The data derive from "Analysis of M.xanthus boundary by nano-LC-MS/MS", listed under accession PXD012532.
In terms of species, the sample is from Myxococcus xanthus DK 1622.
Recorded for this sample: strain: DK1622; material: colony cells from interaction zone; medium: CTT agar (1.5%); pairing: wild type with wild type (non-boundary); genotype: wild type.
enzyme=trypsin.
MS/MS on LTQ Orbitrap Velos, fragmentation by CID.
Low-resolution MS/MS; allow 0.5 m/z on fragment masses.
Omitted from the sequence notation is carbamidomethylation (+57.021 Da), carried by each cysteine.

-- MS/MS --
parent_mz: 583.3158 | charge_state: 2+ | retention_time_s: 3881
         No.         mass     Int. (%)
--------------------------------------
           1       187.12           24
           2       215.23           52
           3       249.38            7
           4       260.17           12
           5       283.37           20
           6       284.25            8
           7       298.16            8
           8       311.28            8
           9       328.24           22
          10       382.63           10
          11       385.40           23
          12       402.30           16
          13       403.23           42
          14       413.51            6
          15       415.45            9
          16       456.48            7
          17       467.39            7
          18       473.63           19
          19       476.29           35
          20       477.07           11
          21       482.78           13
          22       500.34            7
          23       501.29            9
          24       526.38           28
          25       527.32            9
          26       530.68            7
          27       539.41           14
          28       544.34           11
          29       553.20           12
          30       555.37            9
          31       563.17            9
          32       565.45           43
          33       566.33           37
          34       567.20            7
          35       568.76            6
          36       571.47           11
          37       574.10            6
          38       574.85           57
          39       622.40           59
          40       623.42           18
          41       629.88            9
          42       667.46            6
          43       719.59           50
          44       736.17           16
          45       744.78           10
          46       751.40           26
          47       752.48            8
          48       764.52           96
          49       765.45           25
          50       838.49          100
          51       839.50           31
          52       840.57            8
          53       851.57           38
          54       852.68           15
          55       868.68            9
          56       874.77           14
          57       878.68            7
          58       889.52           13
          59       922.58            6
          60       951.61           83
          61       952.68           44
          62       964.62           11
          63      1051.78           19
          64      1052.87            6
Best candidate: TLLSEGYNIR
Probability correct: 0.99
PTMs: none | Molecular formula: C51H84N14O17 | Calculated monoisotopic mass: 1164.6139 Da | Precursor error: +2.7 ppm | Cleavages seen: 7 of 9 | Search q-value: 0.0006 | From protein: oxoglutarate dehydrogenase (succinyl-transferring) (sucA, Q1CZK3) | Specificity: one end was not made by the enzyme | Residues the ladder does not order: T1-L2, I9-R10
Labelled peaks:
* 187.12 = a2
* 215.23 = b2
* 311.28 = b3-17
* 328.24 = b3
* 402.30 = y3
* 415.45 = b4
* 467.39 = y8-18(2+)
* 476.29 = y8(2+)
* 526.38 = b5-18
* 527.32 = b5-18+i
* 544.34 = b5
* 565.45 = y4
* 622.40 = y5
* 623.42 = y5+i
* 751.40 = y6
* 752.48 = y6+i
* 764.52 = b7
* 765.45 = b7+i
* 838.49 = y7
* 839.50 = y7+i
* 878.68 = b8
* 951.61 = y8
* 952.68 = y8+i